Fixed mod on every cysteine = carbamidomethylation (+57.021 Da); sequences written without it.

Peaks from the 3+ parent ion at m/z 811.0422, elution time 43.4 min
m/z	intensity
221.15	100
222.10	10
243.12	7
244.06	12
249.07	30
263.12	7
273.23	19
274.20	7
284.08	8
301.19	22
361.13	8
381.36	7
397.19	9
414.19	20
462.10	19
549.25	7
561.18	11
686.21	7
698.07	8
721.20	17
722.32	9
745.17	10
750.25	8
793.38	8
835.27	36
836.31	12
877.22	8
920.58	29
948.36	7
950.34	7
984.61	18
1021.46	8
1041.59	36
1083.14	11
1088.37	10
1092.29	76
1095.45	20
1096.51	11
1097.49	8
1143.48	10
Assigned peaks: 221.15 a2+; 249.07 b2+; 361.13 y2+; 462.10 y3+; 561.18 y4+; 721.20 y5+; 722.32 y5+ isotope; 835.27 y6+; 836.31 y6+ isotope; 877.22 y14++; 920.58 y15++; 948.36 y7+; 984.61 y16++; 1021.46 b9+; 1041.59 y17++; 1092.29 y18++; 1095.45 y8+; 1096.51 y8+ isotope
Candidates, best first:
#1 TFTNQSGEREADFINCVTWR [99%]
Calculated mass: 2430.1023 Da; Protein match: Single-stranded DNA-binding protein A (ssbA, P37455); Organism: Bacillus subtilis; Precursor neutral mass: 2430.105 Da; Order taken from the database: T1-F2, G7-R9, E10-D12, W19-R20

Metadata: The origin of the sample is Bacillus subtilis subsp. subtilis NCIB 3610 = ATCC 6051 = DSM 10. Recorded for this sample: strain: NCIB 3610; material: pellicle biofilm cells; time: 32 h. The sample was digested using trypsin. Fragmentation type: HCD. Fragment m/z values are accurate only to about 0.5.